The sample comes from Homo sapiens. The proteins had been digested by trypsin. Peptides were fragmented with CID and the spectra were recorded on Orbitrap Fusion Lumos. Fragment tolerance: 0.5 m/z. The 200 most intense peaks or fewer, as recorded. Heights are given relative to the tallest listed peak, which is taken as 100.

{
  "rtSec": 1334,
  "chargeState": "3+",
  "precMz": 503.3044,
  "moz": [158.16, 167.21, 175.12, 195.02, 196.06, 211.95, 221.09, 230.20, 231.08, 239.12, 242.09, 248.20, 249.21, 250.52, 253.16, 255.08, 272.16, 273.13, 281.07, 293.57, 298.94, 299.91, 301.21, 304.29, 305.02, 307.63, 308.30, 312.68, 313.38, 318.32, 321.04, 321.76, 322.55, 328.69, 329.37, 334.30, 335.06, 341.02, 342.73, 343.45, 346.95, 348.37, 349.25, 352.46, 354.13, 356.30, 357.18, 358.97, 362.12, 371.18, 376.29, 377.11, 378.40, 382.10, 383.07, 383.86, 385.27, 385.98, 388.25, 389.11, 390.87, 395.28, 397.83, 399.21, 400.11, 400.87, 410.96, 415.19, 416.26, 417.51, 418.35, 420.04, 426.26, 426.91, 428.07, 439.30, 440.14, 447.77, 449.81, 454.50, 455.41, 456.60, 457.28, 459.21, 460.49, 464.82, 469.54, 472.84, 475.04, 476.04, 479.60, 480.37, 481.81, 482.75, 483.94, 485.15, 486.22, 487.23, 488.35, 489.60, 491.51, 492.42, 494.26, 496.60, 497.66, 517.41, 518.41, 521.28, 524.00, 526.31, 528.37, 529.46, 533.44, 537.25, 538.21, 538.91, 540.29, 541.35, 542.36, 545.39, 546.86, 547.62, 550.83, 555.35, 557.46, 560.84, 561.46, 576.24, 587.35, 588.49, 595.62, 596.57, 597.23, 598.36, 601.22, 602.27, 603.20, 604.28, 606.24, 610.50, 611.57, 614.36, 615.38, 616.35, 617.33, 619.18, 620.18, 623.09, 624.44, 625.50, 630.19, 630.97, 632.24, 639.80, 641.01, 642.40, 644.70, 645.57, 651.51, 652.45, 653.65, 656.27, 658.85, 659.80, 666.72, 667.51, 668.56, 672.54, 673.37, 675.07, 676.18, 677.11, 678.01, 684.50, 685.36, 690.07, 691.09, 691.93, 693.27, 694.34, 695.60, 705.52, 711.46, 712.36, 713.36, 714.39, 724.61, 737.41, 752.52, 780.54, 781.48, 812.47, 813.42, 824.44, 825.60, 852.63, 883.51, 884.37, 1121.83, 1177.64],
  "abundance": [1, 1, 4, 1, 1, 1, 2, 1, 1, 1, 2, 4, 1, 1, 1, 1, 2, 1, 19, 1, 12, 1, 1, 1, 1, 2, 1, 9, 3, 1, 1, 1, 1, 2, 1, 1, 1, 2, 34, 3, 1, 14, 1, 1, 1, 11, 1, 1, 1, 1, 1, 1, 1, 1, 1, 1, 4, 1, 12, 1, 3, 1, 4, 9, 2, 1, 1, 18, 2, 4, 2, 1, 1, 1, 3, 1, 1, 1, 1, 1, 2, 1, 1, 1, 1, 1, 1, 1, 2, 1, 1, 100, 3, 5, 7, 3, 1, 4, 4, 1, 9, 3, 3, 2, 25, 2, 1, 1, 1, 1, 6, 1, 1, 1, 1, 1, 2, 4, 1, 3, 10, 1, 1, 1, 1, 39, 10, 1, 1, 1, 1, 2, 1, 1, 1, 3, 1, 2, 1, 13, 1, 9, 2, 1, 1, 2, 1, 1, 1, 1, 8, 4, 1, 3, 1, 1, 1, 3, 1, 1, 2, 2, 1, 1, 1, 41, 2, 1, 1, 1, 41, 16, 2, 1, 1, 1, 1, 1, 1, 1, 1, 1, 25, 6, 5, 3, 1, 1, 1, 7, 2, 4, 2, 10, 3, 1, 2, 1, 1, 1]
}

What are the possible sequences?
(+229.16)-ANIRLPPEVNR (99%)

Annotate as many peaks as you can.
y1 at 175.12; y3 at 388.25; y5 at 614.36; y6 at 711.46; y6^2 at 356.30; y7 at 824.44; b2 at 415.19; b3 at 528.37; b4^2 at 342.73; b5^2 at 399.21; b8^2 at 560.84; b9^2 at 610.50; b10^2 at 667.51; y8-H2O^2 at 481.81; b5-NH3 at 780.54; precursor-H2O^3 at 497.66; y3 iso1 at 389.11; b2 iso1 at 416.26; b3 iso1 at 529.46; y5 iso1 at 615.38; y6 iso1 at 712.36; b5-NH3 iso1 at 781.48; y7 iso1 at 825.60

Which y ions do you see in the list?
y1, y3, y5, y6 and y7.

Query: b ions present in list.
b2, b3, b4, b5, b8, b9 and b10.

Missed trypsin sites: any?
1 missed: after R4.